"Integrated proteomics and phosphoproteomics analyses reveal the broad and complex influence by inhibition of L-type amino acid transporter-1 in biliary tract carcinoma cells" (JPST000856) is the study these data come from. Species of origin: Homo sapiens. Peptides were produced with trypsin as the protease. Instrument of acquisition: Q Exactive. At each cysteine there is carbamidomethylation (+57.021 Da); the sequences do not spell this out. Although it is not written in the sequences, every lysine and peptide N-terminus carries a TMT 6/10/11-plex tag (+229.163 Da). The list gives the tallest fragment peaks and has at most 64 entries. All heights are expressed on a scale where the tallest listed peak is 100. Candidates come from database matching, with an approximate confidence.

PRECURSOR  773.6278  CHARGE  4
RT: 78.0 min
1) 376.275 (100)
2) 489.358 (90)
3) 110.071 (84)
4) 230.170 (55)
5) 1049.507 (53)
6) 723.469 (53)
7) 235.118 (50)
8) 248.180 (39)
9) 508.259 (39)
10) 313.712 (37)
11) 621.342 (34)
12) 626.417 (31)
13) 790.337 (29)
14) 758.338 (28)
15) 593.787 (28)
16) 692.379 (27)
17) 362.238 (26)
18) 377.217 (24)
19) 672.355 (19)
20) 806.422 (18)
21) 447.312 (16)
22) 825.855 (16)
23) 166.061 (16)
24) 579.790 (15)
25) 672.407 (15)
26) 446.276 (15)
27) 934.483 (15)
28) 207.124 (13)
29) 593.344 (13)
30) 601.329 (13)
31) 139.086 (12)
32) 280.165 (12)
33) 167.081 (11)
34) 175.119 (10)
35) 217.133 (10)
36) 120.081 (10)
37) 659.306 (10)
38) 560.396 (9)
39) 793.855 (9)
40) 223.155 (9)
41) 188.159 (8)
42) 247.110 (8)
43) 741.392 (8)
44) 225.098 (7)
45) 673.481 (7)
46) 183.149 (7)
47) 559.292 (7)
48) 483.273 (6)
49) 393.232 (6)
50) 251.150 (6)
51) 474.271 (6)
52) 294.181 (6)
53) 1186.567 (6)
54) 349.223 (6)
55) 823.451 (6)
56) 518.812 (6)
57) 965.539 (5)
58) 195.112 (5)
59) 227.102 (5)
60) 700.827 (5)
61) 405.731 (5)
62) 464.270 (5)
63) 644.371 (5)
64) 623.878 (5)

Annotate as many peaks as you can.
376.275 -> y1 +K; 489.358 -> y2 +I; 626.417 -> y3 +H; 313.712 -> y3^2; 723.469 -> y4 +P; 362.238 -> y4^2; 393.232 -> b1 +Y; 508.259 -> b2 +D; 621.342 -> b3 +L; 692.379 -> b4 +A; 806.422 -> b5 +N; 934.483 -> b6 +Q; 1049.507 -> b7 +D; 1186.567 -> b8 +H; 593.787 -> b8^2; 659.306 -> b9^2 +M; 790.337 -> b11^2 +M[Oxidation]D; 825.855 -> b12^2 +A; 518.812 -> y7-H3PO4^2; 623.878 -> y9-H3PO4^2; 672.407 -> y10-H3PO4^2; 593.344 -> a3; 195.112 -> internal PP; 207.124 -> internal PH-CO; 223.155 -> internal HI-CO; 235.118 -> internal PH; 251.150 -> internal HI; 110.071 -> imm H; 120.081 -> imm F; 230.170 -> whole tag

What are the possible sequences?
YDLANQDHMM[Oxidation]DAPPLS[Phospho]PFPHIK
Confidence in the match: 90%
Not ruled out: YDLANQDHM[Oxidation]MDAPPLS[Phospho]PFPHIK, 10%
Localization is not certain.